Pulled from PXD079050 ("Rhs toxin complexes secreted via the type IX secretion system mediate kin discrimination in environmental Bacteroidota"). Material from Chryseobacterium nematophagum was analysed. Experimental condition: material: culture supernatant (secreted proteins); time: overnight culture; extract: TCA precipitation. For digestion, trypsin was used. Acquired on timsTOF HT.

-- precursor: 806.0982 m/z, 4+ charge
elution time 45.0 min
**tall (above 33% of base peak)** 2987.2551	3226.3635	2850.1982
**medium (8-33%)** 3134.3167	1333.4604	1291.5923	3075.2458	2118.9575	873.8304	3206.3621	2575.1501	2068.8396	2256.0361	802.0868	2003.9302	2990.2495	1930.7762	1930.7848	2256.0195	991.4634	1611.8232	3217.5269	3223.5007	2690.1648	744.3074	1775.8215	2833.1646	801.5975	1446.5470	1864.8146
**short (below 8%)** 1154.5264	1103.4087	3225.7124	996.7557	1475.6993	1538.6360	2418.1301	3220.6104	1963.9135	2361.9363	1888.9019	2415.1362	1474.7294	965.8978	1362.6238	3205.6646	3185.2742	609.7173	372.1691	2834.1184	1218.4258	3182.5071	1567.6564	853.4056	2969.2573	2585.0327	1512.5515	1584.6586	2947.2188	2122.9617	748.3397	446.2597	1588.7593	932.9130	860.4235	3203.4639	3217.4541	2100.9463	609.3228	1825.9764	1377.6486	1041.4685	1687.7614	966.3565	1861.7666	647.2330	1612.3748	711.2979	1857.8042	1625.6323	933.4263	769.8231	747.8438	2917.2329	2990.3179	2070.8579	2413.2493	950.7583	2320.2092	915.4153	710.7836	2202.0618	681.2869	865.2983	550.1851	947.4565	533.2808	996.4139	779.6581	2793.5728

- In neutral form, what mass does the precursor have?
  The expression (m/z − 1.00728) × 4 evaluates to 3220.364 Da.

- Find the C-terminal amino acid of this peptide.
  Lysine, i.e. K.

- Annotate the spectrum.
  446.2597: y4, 609.3228: y5 +Y, 860.4235: y7 +NH, 991.4634: y8 +M, 1154.5264: y9 +Y, 1291.5923: y10 +H, 1362.6238: y11 +A, 1475.6993: y12 +I, 1775.8215: y15 +AND, 1888.9019: y16 +L, 2003.9302: y17 +D, 2118.9575: y18 +D, 2256.0195: y19 +H, 2575.1501: y22 +SMT, 2690.1648: y23 +D, 2850.1982: y24 +C[+57.0215], 2987.2551: y25 +H, 996.4139: y25+++, 3134.3167: y26 +F, 1567.6564: y26++, 372.1691: b3 +SFH, 647.2330: b5 +C[+57.0215]D, 865.2983: b7 +SM, 966.3565: b8 +T, 1103.4087: b9 +H, 1218.4258: b10 +D, 609.7173: b10++, 1333.4604: b11 +D, 1446.5470: b12 +L, 873.8304: b15++ +AND, 1930.7762: b17 +IA, 965.8978: b17++, 744.3074: b19+++ +HY, 2361.9363: b20 +M, 2833.1646: b24, 3075.2458: b26 +IE, 1687.7614: y14-NH3, 2100.9463: y18-H2O, 2969.2573: y25-H2O, 801.5975: prec-H2O++++, 996.7557: y25+++ M+1

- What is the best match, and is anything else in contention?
  - SFHC[+57.0215]DSMTHDDLANDIAHYMNHYGIEK | 99%

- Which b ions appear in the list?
  b3, b5, b7, b8, b9, b10, b11, b12, b15, b17, b19, b20, b24 and b26.

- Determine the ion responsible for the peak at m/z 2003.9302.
  What appears at m/z 2003.9302 is y17, namely the last 17 residues (DLANDIAHYMNHYGIEK), charge 1+.